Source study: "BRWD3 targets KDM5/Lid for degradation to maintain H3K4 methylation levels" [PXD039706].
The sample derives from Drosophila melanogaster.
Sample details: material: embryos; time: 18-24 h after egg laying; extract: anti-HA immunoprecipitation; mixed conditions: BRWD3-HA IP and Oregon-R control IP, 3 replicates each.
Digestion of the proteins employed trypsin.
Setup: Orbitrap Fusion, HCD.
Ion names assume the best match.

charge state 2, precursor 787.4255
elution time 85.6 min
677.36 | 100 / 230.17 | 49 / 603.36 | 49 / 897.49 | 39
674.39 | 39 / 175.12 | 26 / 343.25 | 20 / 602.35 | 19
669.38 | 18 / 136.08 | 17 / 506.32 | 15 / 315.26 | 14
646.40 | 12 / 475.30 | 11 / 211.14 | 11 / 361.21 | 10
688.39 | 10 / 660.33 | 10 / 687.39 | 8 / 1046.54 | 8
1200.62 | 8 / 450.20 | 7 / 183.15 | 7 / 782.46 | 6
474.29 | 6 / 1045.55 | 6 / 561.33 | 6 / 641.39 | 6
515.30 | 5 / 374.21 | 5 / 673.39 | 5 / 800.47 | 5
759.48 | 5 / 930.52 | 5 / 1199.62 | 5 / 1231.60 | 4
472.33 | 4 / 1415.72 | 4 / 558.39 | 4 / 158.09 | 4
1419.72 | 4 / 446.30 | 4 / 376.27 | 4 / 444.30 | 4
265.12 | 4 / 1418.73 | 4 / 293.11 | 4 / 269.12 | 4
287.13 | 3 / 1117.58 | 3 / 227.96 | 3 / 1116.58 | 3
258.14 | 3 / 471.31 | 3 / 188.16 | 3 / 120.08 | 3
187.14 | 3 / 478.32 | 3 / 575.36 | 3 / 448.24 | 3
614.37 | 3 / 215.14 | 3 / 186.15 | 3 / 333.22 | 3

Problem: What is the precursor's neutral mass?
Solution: It comes to 1572.836 Da, via (m/z − 1.00728) × 2.

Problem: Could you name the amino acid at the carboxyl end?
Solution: It is arginine (R).

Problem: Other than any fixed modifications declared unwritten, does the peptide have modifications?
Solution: Yes, it is modified: a TMT 6/10/11-plex tag on the N-terminus.

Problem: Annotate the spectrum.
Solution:
| m/z | ion |
|---|---|
| 136.08 | immonium Y |
| 158.09 | y1-NH3 |
| 175.12 | y1 |
| 183.15 | internal-PL-CO |
| 211.14 | internal-PL |
| 230.17 | intact tag |
| 265.12 | internal-YE-CO |
| 287.13 | y2-NH3 |
| 293.11 | internal-YE |
| 315.26 | a1 |
| 343.25 | b1 |
| 374.21 | internal-PLY |
| 450.20 | y3-NH3 |
| 478.32 | a2 |
| 506.32 | b2 |
| 641.39 | a3 |
| 660.33 | y5-NH3 |
| 669.38 | b3 |
| 677.36 | y5 |
| 782.46 | b4 |
| 897.49 | b5 |
| 1231.60 | y9 |

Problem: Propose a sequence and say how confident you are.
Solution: [TMT6plex]-LYYLDPLYER
Estimated confidence: secure

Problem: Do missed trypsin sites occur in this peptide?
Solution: No missed sites.

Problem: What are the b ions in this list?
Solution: b1, b2, b3, b4 and b5.

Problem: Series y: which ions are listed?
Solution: y1, y5 and y9.